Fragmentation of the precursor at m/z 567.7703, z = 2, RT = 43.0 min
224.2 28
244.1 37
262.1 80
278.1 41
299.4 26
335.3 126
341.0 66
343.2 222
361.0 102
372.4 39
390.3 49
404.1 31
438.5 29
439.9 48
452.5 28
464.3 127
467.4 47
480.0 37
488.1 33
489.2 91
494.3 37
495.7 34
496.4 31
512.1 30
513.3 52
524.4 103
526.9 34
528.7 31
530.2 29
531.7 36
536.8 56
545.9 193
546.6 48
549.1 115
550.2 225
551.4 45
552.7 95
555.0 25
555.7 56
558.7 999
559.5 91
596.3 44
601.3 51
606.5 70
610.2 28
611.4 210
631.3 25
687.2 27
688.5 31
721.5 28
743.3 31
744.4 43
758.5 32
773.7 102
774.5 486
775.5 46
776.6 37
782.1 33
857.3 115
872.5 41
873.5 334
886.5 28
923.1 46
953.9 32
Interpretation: C[Carbamidomethyl]TVYFEGPR[Label:13C(6)]
Confidence: 99%
Close rivals: none
Modifications: carbamidomethylation on C1 and a heavy SILAC label on R9
Precursor mass error: -0.9 ppm
Bond coverage: 6 of 8
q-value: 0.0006
From protein: Prolow-density lipoprotein receptor-related protein 1 (Lrp1, Q91ZX7)
Protein positions: 4331-4339
Measured neutral mass: 1133.526 Da
Order not shown by the fragments: C1-T2, P8-R9
Fragment annotation: [(244.1, "b2-H2O+"), (262.1, "b2+"), (278.1, "y2+"), (335.3, "y3+"), (343.2, "b3-H2O+"), (361.0, "b3+"), (464.3, "y4+"), (524.4, "b4+"), (558.7, "precursor-H2O++"), (611.4, "y5+"), (774.5, "y6+"), (775.5, "y6+ 13C"), (857.3, "b7+"), (873.5, "y7+")]

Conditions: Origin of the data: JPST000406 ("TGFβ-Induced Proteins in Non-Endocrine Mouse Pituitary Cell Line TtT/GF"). The origin of the sample is Mus musculus. Sample details: strain: TtT/GF; material: cultured cells; silac mix: vehicle (light) and TGFβ (heavy); fraction: fraction 8. Cleavage enzyme: trypsin. The measurements were made on LTQ Orbitrap. Fragment masses are of low resolution, good to about 0.5 m/z.